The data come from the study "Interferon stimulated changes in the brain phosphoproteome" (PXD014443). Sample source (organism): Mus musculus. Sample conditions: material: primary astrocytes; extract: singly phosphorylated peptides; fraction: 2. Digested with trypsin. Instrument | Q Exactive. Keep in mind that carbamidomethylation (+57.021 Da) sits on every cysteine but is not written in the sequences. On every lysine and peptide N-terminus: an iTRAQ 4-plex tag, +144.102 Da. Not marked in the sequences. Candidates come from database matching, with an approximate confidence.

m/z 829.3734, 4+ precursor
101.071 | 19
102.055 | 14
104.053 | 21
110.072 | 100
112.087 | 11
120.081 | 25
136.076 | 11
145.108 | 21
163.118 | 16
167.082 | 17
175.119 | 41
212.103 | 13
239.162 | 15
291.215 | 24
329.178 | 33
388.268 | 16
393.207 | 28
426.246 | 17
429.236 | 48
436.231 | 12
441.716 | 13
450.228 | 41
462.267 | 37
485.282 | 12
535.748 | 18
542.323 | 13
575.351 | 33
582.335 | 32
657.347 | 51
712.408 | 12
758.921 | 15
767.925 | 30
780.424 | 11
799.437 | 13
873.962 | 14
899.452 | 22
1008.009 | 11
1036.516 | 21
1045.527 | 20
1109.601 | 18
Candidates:
- FHLDQNMGS(+79.97)SEPDLRSS(+79.97)PVNSHLSLSR (confidence 40%)
- FHLDQNMGSS(+79.97)EPDLRSS(+79.97)PVNSHLSLSR (confidence 30%)
- FHLDQNMGS(+79.97)SEPDLRS(+79.97)SPVNSHLSLSR (confidence 15%)
- FHLDQNMGSS(+79.97)EPDLRS(+79.97)SPVNSHLSLSR (confidence 10%)
The doubt is over which residue is modified.
Source protein: Protein WWC2 (Wwc2, Q6NXJ0)
Residues: 253-279
Organism: Mus musculus
Annotation, assuming the first: Q immonium (101.071), E immonium (102.055), M immonium (104.053), H immonium (110.072), R-NH3 immonium (112.087), F immonium (120.081), whole tag (145.108), y1 (175.119), b4 2+ (329.178), b5 2+ (393.207), b2 (429.236), b6-NH3 2+ (441.716), b6 2+ (450.228), y4 (462.267), b8-NH3 2+ (535.748), b3 (542.323), y5 (575.351), b4 (657.347), y6 (712.408), y14-H3PO4 2+ (767.925), y7 (799.437), y16-H3PO4 2+ (873.962), b6 (899.452), y10 (1109.601)